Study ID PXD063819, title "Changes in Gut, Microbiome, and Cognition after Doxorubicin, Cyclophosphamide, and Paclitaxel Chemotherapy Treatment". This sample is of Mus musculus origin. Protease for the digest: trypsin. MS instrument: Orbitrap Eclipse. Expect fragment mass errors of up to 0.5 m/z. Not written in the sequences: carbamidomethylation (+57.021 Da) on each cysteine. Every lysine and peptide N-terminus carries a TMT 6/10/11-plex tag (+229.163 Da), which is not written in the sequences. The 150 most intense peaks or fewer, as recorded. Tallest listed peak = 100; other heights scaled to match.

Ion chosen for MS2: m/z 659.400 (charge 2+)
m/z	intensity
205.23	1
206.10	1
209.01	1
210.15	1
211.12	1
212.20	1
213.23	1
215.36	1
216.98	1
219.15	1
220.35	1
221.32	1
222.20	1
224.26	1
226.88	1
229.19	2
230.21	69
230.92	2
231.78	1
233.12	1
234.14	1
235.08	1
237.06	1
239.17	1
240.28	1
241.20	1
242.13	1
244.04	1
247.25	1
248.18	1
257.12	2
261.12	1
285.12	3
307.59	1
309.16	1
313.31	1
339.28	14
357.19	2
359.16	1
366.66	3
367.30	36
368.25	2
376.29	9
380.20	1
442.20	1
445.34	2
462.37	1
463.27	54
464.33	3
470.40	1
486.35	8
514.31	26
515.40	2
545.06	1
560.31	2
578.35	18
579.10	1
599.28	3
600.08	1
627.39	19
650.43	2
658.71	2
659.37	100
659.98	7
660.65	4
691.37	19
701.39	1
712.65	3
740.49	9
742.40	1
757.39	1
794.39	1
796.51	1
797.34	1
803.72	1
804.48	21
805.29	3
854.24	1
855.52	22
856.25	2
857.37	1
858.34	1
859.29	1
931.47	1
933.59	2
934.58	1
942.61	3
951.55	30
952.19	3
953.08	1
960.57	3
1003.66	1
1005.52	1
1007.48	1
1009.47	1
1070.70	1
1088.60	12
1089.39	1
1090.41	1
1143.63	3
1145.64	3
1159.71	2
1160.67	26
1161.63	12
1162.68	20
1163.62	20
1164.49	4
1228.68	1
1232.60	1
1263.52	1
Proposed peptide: HFLLDSK (prob. 99%)
Elemental formula: C56[13C]8H102N12[15N]2O15
Matched intensity: 47%
Backbone bonds with an ion: 6 of 6
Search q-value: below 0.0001
From protein: Aminopeptidase N (Anpep, P97449)
Fragment ions:
376.29	y1
463.27	y2
578.35	y3
691.37	y4
804.48	y5
951.55	y6
367.30	b1
514.31	b2
627.39	b3
740.49	b4
855.52	b5
942.61	b6
445.34	y2-H2O
560.31	y3-H2O
933.59	y6-H2O
339.28	a1
486.35	a2
599.28	a3
650.43	p-H2O^2
368.25	b1 13C
464.33	y2 13C
515.40	b2 13C
805.29	y5 13C